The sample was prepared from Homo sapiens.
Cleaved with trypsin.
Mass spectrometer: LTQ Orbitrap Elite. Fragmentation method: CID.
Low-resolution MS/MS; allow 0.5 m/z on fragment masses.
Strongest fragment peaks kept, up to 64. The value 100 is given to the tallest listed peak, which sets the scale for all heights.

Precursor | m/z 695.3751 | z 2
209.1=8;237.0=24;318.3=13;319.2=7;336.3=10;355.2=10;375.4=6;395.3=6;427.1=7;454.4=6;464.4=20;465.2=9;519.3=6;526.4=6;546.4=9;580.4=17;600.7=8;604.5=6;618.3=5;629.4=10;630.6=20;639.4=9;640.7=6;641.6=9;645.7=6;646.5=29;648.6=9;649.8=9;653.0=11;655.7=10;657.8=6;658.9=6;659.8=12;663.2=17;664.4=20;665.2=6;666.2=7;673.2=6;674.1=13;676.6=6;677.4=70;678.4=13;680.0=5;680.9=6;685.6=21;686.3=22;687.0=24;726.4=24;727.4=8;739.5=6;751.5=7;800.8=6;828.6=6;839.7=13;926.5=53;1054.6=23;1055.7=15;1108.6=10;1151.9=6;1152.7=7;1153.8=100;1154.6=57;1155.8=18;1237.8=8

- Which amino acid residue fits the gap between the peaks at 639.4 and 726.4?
  Here the gap is 87.0, a match for serine (S) with its residue mass of 87.0.

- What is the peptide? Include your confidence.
  HVVQSISTQQEK[+6.0201] (firm)

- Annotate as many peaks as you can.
  209.1 a2; 237.0 b2; 318.3 b3-H2O; 336.3 b3; 464.4 b4; 639.4 y5; 646.5 b6-H2O; 664.4 b6; 665.2 b6+i; 686.3 precursor-H2O²⁺; 726.4 y6; 727.4 y6+i; 751.5 b7; 839.7 y7; 926.5 y8; 1054.6 y9; 1055.7 y9+i; 1108.6 b10; 1153.8 y10; 1154.6 y10+i; 1237.8 b11

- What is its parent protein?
  ATP synthase peripheral stalk subunit b, mitochondrial (ATP5PB, P24539), residues 222 to 233.